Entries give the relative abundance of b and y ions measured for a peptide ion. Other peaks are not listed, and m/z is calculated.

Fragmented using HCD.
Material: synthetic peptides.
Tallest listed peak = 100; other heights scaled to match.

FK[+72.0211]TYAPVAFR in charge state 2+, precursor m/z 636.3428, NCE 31
175.119[64] y(1)
322.187[10] y(2)
342.174[18] b(5)(2+)
348.192[54] b(2)
393.224[10] y(3)
449.239[16] b(3)
549.287[7] b(9)(2+)
589.346[25] y(5)
660.383[20] y(6)
823.446[32] y(7)
924.494[100] y(8)

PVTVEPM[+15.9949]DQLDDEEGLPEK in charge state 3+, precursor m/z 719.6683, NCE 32
147.113[100] y(1)
197.128[15] b(2)
276.155[9] y(2)
298.176[11] b(3)
373.208[82] y(3)
397.245[23] b(4)
401.203[4] y(7)(2+)
516.230[4] y(9)(2+)
526.287[35] b(5)
572.772[4] y(10)(2+)
672.356[13] y(6)
694.315[1] y(12)(2+)
770.375[6] b(7)
801.399[11] y(7)
816.359[1] y(14)(2+)
885.402[4] b(8)
916.426[4] y(8)
1031.453[46] y(9)
1126.545[5] b(10)
1144.537[6] y(10)
1272.595[1] y(11)
1356.599[1] b(12)
1387.622[1] y(12)

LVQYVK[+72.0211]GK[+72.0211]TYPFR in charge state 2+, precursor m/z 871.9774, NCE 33
175.119[33] y(1)
213.160[24] b(2)
341.218[52] b(3)
419.240[44] y(3)
504.282[16] b(4)
582.303[22] y(4)
603.350[4] b(5)
683.351[23] y(5)
883.467[14] y(6)
940.489[100] y(7)
1140.605[96] y(8)
1239.673[55] y(9)
1402.737[50] y(10)
1530.795[17] y(11)

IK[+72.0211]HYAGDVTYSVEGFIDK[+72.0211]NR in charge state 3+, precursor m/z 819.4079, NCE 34
175.119[17] y(1)
289.162[10] y(2)
314.207[7] b(2)
359.198[2] y(5)(2+)
429.211[12] b(7)(2+)
432.732[1] y(6)(2+)
451.266[18] b(3)
478.745[5] b(8)(2+)
489.278[39] y(3)
529.269[12] b(9)(2+)
604.305[51] y(4)
614.330[10] b(4)
654.317[3] b(11)(2+)
685.367[11] b(5)
703.851[8] b(12)(2+)
717.389[38] y(5)
742.388[5] b(6)
857.415[26] b(7)
864.457[28] y(6)
921.479[100] y(7)
956.484[33] b(8)
1050.521[71] y(8)
1057.531[18] b(9)
1149.590[17] y(9)
1220.595[7] b(10)
1236.622[25] y(10)
1307.627[6] b(11)
1399.685[6] y(11)
1406.695[4] b(12)
1592.759[1] b(14)

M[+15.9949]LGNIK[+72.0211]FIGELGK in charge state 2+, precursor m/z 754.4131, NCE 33
147.113[51] y(1)
204.134[44] y(2)
261.127[60] b(2)
317.218[44] y(3)
318.148[19] b(3)
432.191[37] b(4)
446.261[9] y(4)
482.279[4] y(8)(2+)
503.276[100] b(8)(2+)
503.282[100] y(5)
545.275[24] b(5)
616.366[50] y(6)
763.435[81] y(7)
963.551[90] y(8)
1076.635[28] y(9)
1190.678[17] y(10)
1247.699[57] y(11)
1360.783[7] y(12)